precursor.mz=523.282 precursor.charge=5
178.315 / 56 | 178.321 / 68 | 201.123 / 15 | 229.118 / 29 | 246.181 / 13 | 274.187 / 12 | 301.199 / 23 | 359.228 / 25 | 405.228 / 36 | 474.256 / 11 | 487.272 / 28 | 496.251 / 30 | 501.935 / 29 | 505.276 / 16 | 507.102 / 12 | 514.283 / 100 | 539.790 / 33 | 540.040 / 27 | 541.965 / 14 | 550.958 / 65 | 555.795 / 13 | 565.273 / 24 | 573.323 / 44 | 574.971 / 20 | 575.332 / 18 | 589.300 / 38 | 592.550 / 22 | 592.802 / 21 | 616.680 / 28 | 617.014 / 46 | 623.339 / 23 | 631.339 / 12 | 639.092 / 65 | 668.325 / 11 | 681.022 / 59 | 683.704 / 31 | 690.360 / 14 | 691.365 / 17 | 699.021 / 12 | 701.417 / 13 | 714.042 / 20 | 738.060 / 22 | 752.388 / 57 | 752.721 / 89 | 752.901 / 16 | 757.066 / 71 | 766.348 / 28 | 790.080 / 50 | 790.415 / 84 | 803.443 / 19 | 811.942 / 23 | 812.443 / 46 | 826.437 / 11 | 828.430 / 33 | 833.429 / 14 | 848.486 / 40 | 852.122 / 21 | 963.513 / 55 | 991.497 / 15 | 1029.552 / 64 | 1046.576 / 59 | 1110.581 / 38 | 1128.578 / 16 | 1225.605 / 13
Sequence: VELDVKFDFDKAVVKPNSYGDVK
Estimated probability: 0.90
Alternatives: -
Molecular formula: C120H186N28O37; Monoisotopic mass: 2611.3534 Da; Explained intensity: 49%; Bonds covered: 17 of 22; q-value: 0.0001; Observed mass: 2611.374 Da
Peaks accounted for: 201.123 a2, 229.118 b2, 246.181 y2, 359.228 c3, 474.256 c4, 496.251 z9++, 501.935 z14+++, 550.958 z15+++, 555.795 c9++, 565.273 z5, 573.323 c5, 589.300 z16+++, 616.680 c16+++, 617.014 c16+++ iso1, 668.325 y6, 681.022 z18+++, 683.704 c18+++, 701.417 c6, 714.042 z19+++, 738.060 c19+++, 757.066 c20+++, 766.348 z7, 790.080 z21+++, 790.415 z21+++ iso1, 811.942 c14++, 828.430 c22+++, 848.486 c7, 963.513 c8, 991.497 z9, 1110.581 c9, 1225.605 c10
Likely also present: ELLDGLMVR [z=2] - 274.187 y2, 405.228 y3, 575.332 y5, 690.360 y6, 803.443 y7

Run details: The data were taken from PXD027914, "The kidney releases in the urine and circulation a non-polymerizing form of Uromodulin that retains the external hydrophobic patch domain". Sample details: organism: Homo sapiens; method: Orbitrap Fusion Lumos, trypsin digest, EThcD. Enzyme: trypsin. The fragmentation method was EThcD.